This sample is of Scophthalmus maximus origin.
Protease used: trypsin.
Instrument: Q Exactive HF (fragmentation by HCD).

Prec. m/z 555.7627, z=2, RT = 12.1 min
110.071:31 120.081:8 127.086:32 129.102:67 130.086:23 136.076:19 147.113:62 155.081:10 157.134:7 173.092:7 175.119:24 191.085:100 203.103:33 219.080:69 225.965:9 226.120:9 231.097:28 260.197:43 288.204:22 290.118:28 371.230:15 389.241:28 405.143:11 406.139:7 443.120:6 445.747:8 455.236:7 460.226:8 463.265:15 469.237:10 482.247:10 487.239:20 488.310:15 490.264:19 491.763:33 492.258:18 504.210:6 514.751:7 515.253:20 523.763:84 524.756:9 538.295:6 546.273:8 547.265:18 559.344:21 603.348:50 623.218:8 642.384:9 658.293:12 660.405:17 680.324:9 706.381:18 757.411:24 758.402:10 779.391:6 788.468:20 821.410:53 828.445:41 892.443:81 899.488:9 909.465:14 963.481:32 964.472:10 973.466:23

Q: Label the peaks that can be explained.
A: 147.113 is y1, 260.197 is y2, 389.241 is y3, 488.310 is y4, 559.344 is y5, 706.381 is y6, 821.410 is y7, 892.443 is y8, 963.481 is y9, 482.247 is y9++, 219.080 is b2, 290.118 is b3, 405.143 is b4, 623.218 is b6, 129.102 is y1-H2O, 130.086 is y1-NH3, 371.230 is y3-H2O, 642.384 is y6-CH4SO, 757.411 is y7-CH4SO, 828.445 is y8-CH4SO, 899.488 is y9-CH4SO, 155.081 is b2-CH4SO, 226.120 is b3-CH4SO, 191.085 is a2, 523.763 is precursor-CH4SO++

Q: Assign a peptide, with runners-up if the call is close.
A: M(ox)AADM(ox)AVELK [very high]

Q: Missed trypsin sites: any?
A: Missed cleavages: none.

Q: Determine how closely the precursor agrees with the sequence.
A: We calculate m/z 555.7621, so the error is +1.0 ppm.

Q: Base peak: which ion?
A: At m/z 191.085: a2, corresponding to the first 2 residues (MA), charge 1+, minus CO.